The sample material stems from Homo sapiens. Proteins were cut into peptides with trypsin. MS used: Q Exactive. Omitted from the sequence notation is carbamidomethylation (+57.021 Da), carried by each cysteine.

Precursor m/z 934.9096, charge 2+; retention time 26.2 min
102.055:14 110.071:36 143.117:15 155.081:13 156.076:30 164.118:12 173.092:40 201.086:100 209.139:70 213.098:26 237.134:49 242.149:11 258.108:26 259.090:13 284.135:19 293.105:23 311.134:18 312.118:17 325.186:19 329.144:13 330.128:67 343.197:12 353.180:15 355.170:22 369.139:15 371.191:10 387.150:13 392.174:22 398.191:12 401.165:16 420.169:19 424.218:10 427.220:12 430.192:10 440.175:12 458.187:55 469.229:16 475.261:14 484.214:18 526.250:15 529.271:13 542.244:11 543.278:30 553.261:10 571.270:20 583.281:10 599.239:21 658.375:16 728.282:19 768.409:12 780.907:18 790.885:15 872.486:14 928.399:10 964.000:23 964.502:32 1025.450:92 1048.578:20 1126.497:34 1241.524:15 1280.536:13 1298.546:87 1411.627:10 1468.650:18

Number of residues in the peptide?
The peptide is 19 residues long.

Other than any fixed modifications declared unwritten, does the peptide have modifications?
No, none.

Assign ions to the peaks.
102.055 -> imm E; 110.071 -> imm H; 156.076 -> y1; 173.092 -> a2; 201.086 -> b2; 213.098 -> y2; 242.149 -> int AGI; 258.108 -> int EAG; 259.090 -> int EE; 284.135 -> y3; 312.118 -> b3-H2O; 329.144 -> int EAAG; 330.128 -> b3; 355.170 -> y4; 371.191 -> int EAGI; 387.150 -> int EEAG; 401.165 -> b4; 427.220 -> int PSLE; 430.192 -> a5; 440.175 -> b5-H2O; 458.187 -> b5; 484.214 -> y5; 542.244 -> int PSLED; 543.278 -> a6; 553.261 -> b6-H2O; 571.270 -> b6; 599.239 -> y6; 728.282 -> y7; 928.399 -> y9; 1025.450 -> y10; 1126.497 -> y11; 1241.524 -> y12; 1280.536 -> y13-H2O; 1298.546 -> y13; 1411.627 -> y14; 1468.650 -> y15

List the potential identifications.
AEEAGIGDTPSLEDEAAGH, probability 99%

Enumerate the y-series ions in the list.
y1, y2, y3, y4, y5, y6, y7, y9, y10, y11, y12, y13, y14 and y15.